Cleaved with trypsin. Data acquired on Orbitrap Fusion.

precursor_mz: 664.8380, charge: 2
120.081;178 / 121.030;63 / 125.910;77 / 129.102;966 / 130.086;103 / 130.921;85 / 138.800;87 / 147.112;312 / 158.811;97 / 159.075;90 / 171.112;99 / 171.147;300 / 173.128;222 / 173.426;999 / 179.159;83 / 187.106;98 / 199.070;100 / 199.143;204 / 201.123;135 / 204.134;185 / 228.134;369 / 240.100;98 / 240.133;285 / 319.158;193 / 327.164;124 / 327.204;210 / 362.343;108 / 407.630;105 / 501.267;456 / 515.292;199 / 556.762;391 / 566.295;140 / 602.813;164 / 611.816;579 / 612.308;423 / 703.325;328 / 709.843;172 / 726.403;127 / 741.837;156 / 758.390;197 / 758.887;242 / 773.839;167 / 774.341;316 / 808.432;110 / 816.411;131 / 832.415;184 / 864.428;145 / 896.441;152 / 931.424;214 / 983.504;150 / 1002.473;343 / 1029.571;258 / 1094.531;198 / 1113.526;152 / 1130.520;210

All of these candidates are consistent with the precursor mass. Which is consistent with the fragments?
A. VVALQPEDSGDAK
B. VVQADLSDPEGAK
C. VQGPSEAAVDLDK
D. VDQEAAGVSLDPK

B = VVQADLSDPEGAK. Counting the matched b and y ions gives 3 for A, 9 for B, 2 for C and 1 for D.

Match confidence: very high
Matched peaks: 147.112 [y1], 501.267 [y5], 703.325 [y7], 816.411 [y8], 931.424 [y9], 1002.473 [y10], 1130.520 [y11], 199.143 [b2], 327.204 [b3], 129.102 [y1-H2O], 130.086 [y1-NH3], 201.123 [y2-NH3], 1113.526 [y11-NH3], 556.762 [y11-H2O++], 171.147 [a2]